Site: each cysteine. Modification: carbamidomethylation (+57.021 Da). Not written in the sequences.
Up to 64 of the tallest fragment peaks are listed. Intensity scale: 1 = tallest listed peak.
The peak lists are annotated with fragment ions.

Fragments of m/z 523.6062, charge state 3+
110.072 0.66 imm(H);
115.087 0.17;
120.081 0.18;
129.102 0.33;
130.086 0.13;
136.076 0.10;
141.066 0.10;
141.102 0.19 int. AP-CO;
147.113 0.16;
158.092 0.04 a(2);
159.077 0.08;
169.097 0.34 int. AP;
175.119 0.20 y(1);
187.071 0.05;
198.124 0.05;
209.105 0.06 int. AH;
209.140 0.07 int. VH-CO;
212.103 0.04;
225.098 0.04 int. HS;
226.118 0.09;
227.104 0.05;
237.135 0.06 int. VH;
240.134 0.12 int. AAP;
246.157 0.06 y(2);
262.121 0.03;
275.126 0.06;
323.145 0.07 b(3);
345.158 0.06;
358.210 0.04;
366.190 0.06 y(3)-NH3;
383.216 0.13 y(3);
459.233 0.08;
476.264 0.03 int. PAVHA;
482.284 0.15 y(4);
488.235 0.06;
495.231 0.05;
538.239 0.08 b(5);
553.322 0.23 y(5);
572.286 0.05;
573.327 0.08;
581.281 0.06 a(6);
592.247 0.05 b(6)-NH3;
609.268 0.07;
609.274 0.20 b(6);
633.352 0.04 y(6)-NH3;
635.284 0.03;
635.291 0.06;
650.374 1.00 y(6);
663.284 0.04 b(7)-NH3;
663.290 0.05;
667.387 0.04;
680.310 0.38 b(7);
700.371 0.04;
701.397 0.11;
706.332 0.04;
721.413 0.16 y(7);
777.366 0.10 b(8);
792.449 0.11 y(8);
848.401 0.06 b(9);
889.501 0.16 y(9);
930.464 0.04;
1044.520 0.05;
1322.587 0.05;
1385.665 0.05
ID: NAHSQAAPAAPAVHAR - 0.99
Error: -0.0 ppm | Share of listed intensity explained: 65% | Cleavages seen: 12 of 15 | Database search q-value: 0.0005 | Observed mass: 1567.797 Da | Residues whose order the peaks leave open: N1-H3, S4-Q5

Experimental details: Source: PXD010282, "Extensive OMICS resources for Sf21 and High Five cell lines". Species in the dataset: Spodoptera frugiperda and Trichoplusia ni. Sample details: strain: Sf21; material: cells; extract: tryptic peptides, high pH reversed-phase prefractionated; method: MaxQuant Andromeda peak list, HCD FTMS. Protein digestion was performed with trypsin. These are deconvoluted peaks, so an ion of higher charge, the precursor included, can appear at its 1+ m/z.